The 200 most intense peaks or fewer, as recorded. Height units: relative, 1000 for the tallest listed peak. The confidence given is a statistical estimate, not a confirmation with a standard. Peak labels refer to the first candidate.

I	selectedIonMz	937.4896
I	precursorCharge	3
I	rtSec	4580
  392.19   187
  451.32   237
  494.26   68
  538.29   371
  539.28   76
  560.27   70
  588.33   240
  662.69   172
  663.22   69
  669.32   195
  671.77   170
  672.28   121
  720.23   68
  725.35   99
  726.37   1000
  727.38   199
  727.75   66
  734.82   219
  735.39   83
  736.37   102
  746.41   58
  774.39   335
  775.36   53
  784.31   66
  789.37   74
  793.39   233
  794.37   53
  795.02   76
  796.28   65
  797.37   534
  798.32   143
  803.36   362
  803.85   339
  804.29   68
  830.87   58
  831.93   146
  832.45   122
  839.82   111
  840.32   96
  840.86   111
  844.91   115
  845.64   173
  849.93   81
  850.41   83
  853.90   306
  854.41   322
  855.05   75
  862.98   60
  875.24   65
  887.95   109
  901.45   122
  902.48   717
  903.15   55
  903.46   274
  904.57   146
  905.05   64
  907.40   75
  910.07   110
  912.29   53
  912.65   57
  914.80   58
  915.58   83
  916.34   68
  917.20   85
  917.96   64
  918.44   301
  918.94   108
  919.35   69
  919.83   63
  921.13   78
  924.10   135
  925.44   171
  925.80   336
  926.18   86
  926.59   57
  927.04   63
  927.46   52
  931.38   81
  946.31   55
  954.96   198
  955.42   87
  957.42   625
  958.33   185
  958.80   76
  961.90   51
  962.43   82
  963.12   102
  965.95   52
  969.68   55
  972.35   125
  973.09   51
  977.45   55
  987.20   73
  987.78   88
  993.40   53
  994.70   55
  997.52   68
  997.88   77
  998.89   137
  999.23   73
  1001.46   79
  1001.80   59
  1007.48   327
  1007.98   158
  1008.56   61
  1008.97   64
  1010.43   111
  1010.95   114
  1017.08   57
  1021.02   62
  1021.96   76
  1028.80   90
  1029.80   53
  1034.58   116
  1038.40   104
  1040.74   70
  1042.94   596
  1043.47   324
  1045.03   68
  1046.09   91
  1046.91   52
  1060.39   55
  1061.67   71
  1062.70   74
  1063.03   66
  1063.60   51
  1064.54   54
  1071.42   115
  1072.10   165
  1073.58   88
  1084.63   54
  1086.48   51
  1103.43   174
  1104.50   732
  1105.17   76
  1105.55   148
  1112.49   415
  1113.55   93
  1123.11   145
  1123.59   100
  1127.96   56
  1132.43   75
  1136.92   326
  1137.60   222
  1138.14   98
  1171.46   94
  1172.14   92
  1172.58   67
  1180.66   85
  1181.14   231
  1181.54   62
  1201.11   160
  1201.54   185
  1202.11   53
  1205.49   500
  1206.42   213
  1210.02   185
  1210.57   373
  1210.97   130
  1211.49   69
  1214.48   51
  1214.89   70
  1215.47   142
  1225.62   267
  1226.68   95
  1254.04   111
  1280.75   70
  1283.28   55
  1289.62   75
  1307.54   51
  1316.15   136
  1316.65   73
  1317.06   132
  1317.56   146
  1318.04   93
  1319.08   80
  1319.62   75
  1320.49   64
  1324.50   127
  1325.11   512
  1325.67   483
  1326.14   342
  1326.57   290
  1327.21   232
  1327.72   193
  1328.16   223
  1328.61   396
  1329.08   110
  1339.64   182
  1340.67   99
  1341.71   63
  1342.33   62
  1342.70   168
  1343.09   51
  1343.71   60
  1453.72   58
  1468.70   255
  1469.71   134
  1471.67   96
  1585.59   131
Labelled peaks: b1+ = 392.19, y1+ = 451.32, y2+ = 538.29, y2+ 13C = 539.28, b3+ = 588.33, y3+ = 669.32, y4+ = 726.37, y4+ 13C = 727.38, b11++ = 734.82, y10++ = 736.37, b5+ = 774.39, b5+ 13C = 775.36, y11++ = 793.39, y5+ = 797.37, y5+ 13C = 798.32, b12++ = 803.36, y12++ = 850.41, b13++ = 854.41, b6+ = 902.48, b14-H2O++ = 918.44, y14++ = 954.96, y6+ = 957.42, y6+ 13C = 958.33, b15++ = 1007.48, b16++ = 1042.94, b17++ = 1071.42, y7-H2O+ = 1086.48, y7+ = 1104.50, b8+ or y17++ = 1112.49, b18++ = 1136.92, b19++ = 1180.66, y8+ = 1205.49, y8+ 13C = 1206.42, y19++ = 1210.57, b9+ = 1225.62, b9+ 13C = 1226.68, b10+ = 1339.64, b10+ 13C = 1340.67, y9+ = 1342.70, b11+ = 1468.70, b11+ 13C = 1469.71, y10+ = 1471.67, y11+ = 1585.59
Best match: (tmtpro)-SPVGEQPILNEHTFC(cam)AGMSK(tmtpro)
Probability correct: 99%
Mass error: +2.9 ppm; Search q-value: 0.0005; Precursor neutral mass: 2809.447 Da; Order taken from the database: P2-V3, G4-E5, P7-I8

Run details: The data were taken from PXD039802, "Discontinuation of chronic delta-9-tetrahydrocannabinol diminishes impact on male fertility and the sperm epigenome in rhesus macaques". The material is from Macaca mulatta. The sample: run type: fraction series; material: seminal fluid; mixed conditions: pre-THC, moderate THC, heavy THC and post-discontinuation samples plus pooled reference. Cleavage enzyme: trypsin. Data were collected on Orbitrap Fusion. Fragments were measured at unit resolution, so match them within 0.5 m/z.